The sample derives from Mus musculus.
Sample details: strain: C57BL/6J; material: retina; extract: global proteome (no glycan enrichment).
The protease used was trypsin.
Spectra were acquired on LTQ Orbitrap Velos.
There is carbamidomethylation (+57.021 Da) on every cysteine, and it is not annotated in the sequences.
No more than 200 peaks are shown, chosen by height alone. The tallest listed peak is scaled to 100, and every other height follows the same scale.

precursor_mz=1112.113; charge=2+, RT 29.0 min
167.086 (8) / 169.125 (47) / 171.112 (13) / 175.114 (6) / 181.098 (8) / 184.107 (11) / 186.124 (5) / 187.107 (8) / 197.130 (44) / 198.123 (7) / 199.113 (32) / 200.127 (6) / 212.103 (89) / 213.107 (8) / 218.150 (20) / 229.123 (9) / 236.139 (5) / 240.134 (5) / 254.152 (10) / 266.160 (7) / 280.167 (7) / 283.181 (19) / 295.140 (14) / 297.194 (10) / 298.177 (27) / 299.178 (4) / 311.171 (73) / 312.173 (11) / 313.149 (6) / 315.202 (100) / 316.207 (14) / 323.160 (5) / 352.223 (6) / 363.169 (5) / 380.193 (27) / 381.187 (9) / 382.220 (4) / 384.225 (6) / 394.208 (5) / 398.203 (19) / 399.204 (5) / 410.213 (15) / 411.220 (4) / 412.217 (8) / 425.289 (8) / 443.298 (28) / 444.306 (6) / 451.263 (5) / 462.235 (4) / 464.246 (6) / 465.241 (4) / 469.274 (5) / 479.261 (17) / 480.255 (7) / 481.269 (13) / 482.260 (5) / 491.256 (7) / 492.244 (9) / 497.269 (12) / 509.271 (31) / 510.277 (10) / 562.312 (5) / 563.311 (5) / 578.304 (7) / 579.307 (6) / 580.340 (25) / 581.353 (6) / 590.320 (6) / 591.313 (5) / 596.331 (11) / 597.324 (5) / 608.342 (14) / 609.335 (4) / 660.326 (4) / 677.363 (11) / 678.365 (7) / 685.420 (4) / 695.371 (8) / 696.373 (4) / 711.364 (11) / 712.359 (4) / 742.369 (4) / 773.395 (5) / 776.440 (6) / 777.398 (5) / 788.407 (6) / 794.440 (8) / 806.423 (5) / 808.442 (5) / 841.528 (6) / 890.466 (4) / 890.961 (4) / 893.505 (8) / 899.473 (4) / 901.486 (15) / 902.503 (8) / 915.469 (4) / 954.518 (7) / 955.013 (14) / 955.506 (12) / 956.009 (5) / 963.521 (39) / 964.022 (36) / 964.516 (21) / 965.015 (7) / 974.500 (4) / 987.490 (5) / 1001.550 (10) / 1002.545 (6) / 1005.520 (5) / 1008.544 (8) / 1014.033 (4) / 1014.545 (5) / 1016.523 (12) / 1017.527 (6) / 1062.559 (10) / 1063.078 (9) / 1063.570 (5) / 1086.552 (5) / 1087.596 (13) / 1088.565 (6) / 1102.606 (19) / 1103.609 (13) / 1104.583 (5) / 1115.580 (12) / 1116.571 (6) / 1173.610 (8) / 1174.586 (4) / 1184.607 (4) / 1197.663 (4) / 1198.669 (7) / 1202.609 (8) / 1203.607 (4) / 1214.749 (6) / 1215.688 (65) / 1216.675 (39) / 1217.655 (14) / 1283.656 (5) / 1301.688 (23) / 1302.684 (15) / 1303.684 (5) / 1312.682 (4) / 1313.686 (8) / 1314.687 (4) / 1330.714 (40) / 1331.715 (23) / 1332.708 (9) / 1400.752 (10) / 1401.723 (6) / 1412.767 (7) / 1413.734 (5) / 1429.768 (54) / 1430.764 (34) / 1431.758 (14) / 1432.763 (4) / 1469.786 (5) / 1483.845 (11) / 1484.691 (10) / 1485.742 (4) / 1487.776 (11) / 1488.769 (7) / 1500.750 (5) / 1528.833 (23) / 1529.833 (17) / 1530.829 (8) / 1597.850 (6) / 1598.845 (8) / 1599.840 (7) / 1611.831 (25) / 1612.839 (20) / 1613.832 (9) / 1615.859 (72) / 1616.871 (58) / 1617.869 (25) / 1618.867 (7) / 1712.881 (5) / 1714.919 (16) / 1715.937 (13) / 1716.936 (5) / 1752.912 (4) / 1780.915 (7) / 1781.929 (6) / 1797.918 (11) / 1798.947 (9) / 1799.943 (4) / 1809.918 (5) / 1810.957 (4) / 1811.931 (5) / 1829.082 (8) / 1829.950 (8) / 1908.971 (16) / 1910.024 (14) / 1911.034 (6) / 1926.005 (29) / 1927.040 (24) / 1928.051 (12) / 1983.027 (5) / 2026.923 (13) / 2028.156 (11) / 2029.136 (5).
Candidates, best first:
- VPTPNVSVVDLTCRLEKPAK: confident
Modified residues: only the fixed ones
Elemental formula: C97H167N27O30S
Calculated mass: 2222.2093 Da
Cleavages seen: 16 of 19
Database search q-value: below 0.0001
Measured neutral mass: 2222.211 Da
Ion assignments: y2+ = 218.150, y3+ = 315.202, y4+ = 443.298, y6+ = 685.420, y7+ = 841.528, y8+ = 1001.550, y9+ = 1102.606, y10+ = 1215.688, y11+ = 1330.714, y12+ = 1429.768, y13+ = 1528.833, y14+ = 1615.859, y14++ = 808.442, y15+ = 1714.919, y17++ = 963.521, y18++ = 1014.033, y19++ = 1062.559, b2+ = 197.130, b3+ = 298.177, b5+ = 509.271, b6+ = 608.342, b7+ = 695.371, b8+ = 794.440, b9+ = 893.505, b10+ = 1008.544, b16+ = 1780.915, b17++ = 955.013, y3-H2O+ = 297.194, y4-H2O+ = 425.289, y10-H2O+ = 1197.663, y10-NH3+ = 1198.669, y11-H2O+ = 1312.682, y11-NH3+ = 1313.686, y12-NH3+ = 1412.767, y14-H2O+ = 1597.850, y14-NH3+ = 1598.845, y16-H2O+ = 1810.957, y16-NH3+ = 1811.931, y17-H2O++ = 954.518, y18-NH3++ = 1005.520, b3-H2O+ = 280.167, b5-H2O+ = 491.256, b5-NH3+ = 492.244, b6-H2O+ = 590.320, b6-NH3+ = 591.313, b7-H2O+ = 677.363, b8-H2O+ = 776.440, b8-NH3+ = 777.398, b11-NH3+ = 1104.583, int. PN-CO = 184.107, int. VS = 187.107, int. PN = 212.103, int. TPN-H2O = 295.140, int. PNV = 311.171, int. TPN = 313.149, int. PNVS = 398.203, int. TPNV = 412.217, int. PNVSV = 497.269, int. PN iso1 = 213.107, b3+ iso1 = 299.178, int. PNV iso1 = 312.173, y3+ iso1 = 316.207, int. PNVS iso1 = 399.204, b5+ iso1 = 510.277, b7-H2O+ iso1 = 678.365, b7+ iso1 = 696.373, b17++ iso1 = 955.506, b17++ iso2 = 956.009, y17++ iso1 = 964.022, y17++ iso2 = 964.516, y17++ iso3 = 965.015, y8+ iso1 = 1002.545, y9+ iso1 = 1103.609, y11-NH3+ iso1 = 1314.687, y11+ iso1 = 1331.715, y11+ iso2 = 1332.708, y12+ iso1 = 1430.764, y12+ iso2 = 1431.758, y12+ iso3 = 1432.763, y13+ iso1 = 1529.833, y13+ iso2 = 1530.829, y14-NH3+ iso1 = 1599.840, y14+ iso1 = 1616.871, y14+ iso2 = 1617.869, y14+ iso3 = 1618.867, y15+ iso1 = 1715.937, y15+ iso2 = 1716.936, b16+ iso1 = 1781.929